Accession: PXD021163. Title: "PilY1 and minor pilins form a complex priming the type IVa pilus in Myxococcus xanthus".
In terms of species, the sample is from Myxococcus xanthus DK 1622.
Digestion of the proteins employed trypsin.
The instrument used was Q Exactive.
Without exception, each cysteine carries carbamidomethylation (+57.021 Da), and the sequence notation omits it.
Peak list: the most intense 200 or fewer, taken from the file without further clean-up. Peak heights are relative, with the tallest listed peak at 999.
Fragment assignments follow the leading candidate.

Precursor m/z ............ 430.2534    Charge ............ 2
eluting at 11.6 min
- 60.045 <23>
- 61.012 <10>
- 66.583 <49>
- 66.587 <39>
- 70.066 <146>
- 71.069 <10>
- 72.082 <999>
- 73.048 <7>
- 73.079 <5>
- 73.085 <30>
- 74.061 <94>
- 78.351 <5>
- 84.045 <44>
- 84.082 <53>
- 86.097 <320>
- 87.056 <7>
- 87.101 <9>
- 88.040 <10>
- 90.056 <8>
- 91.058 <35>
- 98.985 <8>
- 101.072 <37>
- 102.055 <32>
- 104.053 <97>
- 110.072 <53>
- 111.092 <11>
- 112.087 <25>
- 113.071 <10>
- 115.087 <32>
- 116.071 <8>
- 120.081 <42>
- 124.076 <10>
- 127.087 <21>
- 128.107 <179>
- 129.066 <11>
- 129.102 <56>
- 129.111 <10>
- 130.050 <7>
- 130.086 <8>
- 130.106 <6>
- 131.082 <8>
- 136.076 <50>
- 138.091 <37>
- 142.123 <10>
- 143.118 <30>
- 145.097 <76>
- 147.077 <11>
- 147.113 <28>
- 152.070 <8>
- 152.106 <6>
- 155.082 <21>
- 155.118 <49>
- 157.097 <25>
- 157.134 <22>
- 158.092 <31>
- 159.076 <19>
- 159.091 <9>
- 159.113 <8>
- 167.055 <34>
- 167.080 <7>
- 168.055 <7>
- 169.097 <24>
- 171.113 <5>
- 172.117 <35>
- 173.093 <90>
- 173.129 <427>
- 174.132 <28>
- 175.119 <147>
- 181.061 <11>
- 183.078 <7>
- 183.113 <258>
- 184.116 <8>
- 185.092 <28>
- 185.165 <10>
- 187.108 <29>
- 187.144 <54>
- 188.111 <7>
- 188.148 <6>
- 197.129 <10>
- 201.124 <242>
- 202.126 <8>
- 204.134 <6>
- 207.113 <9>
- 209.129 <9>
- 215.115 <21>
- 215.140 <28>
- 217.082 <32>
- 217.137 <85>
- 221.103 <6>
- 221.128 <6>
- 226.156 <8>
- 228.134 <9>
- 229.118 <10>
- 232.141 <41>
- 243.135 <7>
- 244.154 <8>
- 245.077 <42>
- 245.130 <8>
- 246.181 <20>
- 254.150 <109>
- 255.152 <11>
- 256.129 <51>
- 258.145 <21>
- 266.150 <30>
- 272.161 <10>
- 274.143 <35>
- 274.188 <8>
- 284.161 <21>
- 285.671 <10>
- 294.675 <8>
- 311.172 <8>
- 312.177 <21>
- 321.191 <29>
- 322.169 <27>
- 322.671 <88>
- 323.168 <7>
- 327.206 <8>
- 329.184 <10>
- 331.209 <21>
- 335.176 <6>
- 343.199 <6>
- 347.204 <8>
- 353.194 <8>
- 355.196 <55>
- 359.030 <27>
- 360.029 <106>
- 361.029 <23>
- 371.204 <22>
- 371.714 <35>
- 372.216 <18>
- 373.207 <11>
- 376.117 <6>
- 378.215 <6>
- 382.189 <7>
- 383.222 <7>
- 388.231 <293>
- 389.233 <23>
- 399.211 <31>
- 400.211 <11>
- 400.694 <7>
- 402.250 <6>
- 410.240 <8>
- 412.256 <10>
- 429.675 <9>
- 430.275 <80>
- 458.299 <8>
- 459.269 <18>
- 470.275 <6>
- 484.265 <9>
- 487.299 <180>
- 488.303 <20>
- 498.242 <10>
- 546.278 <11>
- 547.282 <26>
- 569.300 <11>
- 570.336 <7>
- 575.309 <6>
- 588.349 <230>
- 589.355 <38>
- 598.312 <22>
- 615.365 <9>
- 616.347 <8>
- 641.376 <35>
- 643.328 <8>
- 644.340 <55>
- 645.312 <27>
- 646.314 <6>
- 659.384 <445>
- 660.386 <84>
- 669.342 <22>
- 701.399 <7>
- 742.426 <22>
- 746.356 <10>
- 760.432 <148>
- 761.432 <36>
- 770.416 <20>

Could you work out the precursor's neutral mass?
858.492 Da [(m/z − 1.00728) × 2].

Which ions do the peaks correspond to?
72.082: immonium V, 73.085: immonium V iso1, 74.061: immonium T, 112.087: immonium R-NH3, 129.102: internal VG-CO, 145.097: internal TA-CO, 155.082: internal TA-H2O, 157.097: internal VG, 158.092: y1-NH3, 173.093: internal TA, 173.129: a2, 174.132: a2 iso1, 175.119: y1, 183.113: b2-H2O, 184.116: b2-H2O iso1, 201.124: b2, 202.126: b2 iso1, 215.115: y2-NH3, 232.141: y2, 244.154: y5^2, 254.150: b3-H2O, 255.152: b3-H2O iso1, 258.145: internal TVG, 272.161: b3, 285.671: y6-H2O^2, 294.675: y6^2, 321.191: y7-H2O^2, 329.184: internal ATVG, 331.209: y3, 355.196: b4-H2O, 371.204: y4-NH3, 371.714: y8-H2O^2, 372.216: y8-H2O^2 iso1, 373.207: b4, 388.231: y4, 389.233: y4 iso1, 470.275: y5-NH3, 487.299: y5, 488.303: y5 iso1, 570.336: y6-H2O, 588.349: y6, 589.355: y6 iso1, 641.376: y7-H2O, 659.384: y7, 660.386: y7 iso1, 742.426: y8-H2O, 760.432: y8, 761.432: y8 iso1

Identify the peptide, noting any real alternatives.
VTATVGVGR
Confidence in the match: 99%

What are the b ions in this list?
b2, b3 and b4.

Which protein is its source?
Uncharacterized protein (MXAN_4181, Q1D4R7), residues 337 to 345.

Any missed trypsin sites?
No missed cleavages.